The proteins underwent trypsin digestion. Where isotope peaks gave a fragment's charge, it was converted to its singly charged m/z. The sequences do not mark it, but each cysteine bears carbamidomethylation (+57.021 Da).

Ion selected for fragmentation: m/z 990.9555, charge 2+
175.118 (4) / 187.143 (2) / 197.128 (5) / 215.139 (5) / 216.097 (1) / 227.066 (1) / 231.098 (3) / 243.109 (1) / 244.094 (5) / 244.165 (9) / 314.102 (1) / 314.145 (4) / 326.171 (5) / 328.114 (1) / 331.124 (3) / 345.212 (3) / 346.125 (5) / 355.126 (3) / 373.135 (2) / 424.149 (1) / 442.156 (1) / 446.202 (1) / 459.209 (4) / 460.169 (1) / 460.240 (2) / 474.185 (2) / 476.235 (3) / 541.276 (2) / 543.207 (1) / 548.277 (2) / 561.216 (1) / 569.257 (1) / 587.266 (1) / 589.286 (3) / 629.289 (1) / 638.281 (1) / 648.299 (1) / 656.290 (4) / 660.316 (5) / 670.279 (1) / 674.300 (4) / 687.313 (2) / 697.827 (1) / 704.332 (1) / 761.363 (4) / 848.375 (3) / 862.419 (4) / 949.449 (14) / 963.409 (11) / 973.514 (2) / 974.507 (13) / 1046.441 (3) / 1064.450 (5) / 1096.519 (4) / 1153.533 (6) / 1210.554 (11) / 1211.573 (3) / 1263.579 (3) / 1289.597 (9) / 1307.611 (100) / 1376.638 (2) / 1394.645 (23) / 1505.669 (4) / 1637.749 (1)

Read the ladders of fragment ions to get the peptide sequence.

The precursor at m/z 990.9555, charge 2+, has a neutral mass of 1979.896 Da.

Beginning at water plus a proton (19.018), read the y ions from the C-terminus:
y2 244.165: +225.147 = a gap consistent with K + P
y3 345.212: +101.047 = T
y4 460.240: +115.028 = D
y5 589.286: +129.046 = E
y6 660.316: +71.030 = A
y7 761.363: +101.047 = T
y8 862.419: +101.056 = T
y9 949.449: +87.030 = S
y10 1096.519: +147.070 = F
y11 1153.533: +57.014 = G
y12 1210.554: +57.021 = G
y13 1307.611: +97.057 = P
y14 1394.645: +87.034 = S
y16 1637.749: +243.104 = a gap consistent with D + K, or D + Q, or E + N, or G + W
MH+ exceeds the last y ion by 343.15, corresponding to unidentified residues

b series, N-terminal end first, starting from the mass of a proton (1.007):
b2 215.139: +214.132 = a gap consistent with L/I + T
b4 459.209: +244.070 = a gap consistent with D + E, or M(+15.99) + P
b5 587.266: +128.057 = Q
b6 674.300: +87.034 = S

The complement of y 1637.749 lies 129.02 from b 215.139: E
The complement of y 1637.749 lies 115.05 from b 459.209: D

Sequence with mass gaps: [214.132]EDQSPGGFSTTAEDT[225.147].

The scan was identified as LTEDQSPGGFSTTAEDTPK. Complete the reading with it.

The gap of 214.132 is LT, calculated 214.132.
The gap of 225.147 is PK, calculated 225.148.
The peptide's calculated mass is 1979.896 Da.

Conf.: confident, 99%
What each peak is: a2 at 187.143; b2-18 at 197.128; b2 at 215.139; internal QS at 216.097; internal TE at 231.098; internal DQ at 244.094; y2 at 244.165; b3-18 at 326.171; internal TED-18 at 328.114; internal DQS at 331.124; y3 at 345.212; internal TED at 346.125; internal EDQ-18 at 355.126; internal EDQ at 373.135; internal PGGFS at 446.202; b4 at 459.209; internal EDQS at 460.169; y4 at 460.240; internal TEDQ at 474.185; b5-18 at 569.257; b5 at 587.266; y5 at 589.286; b6-18 at 656.290; y6 at 660.316; b6 at 674.300; y14^2 at 697.827; y7 at 761.363; y8 at 862.419; y9 at 949.449; y10 at 1096.519; y11 at 1153.533; y12 at 1210.554; y13-18 at 1289.597; y13 at 1307.611; y14-18 at 1376.638; y14 at 1394.645; y15-17 at 1505.669; y16 at 1637.749